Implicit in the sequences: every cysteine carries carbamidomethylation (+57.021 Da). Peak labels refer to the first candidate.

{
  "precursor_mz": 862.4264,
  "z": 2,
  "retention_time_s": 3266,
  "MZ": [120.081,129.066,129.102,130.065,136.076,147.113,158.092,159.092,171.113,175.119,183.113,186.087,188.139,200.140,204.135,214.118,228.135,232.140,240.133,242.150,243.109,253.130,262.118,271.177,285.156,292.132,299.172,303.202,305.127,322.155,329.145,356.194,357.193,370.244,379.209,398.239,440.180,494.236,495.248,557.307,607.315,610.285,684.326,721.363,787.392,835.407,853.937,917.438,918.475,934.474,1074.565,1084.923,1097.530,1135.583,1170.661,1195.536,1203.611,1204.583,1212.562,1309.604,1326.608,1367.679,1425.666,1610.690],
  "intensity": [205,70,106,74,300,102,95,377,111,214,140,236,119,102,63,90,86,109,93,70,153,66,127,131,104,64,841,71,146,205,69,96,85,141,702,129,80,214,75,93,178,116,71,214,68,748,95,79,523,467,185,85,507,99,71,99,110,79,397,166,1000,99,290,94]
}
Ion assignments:
- y1 +R, 175.119
- y2 +G, 232.140
- y3 +F, 379.209
- y4 +D, 494.236
- y5 +L, 607.315
- y6 +N, 721.363
- y7 +N, 835.407
- y8 +V, 934.474
- y9 +Y, 1097.530
- y10 +D, 1212.562
- y11 +N, 1326.608
- y12 +V, 1425.666
- b2 +IG, 171.113
- b3 +Q, 299.172
- b4 +V, 398.239
- y1-NH3, 158.092
- y10-NH3, 1195.536
- b6-NH3, 610.285
- a3, 271.177
- a4, 370.244
- int(GQ), 186.087
- int(QV-CO), 200.140
- int(VN), 214.118
- int(QV), 228.135
- int(GQV), 285.156
- int(VND), 329.145
- imm F, 120.081
- imm Y, 136.076
Candidates, best first:
#1 IGQVNDYVNNLDFGR (99%)
Modified residues: none
Chemical formula: C75H114N22O25
Share of listed intensity explained: 65%
Bonds covered: 13 of 14
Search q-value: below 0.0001
Observed mass: 1722.838 Da
Residues whose order the peaks leave open: I1-G2

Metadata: The runs appear to be proteomic (1 µg total) injections of what may be sand samples, possibly extracted with acetic acid. They fall into two groups (e1 and e2) with three runs each. Cleavage enzyme: trypsin. MS/MS fragmentation: HCD.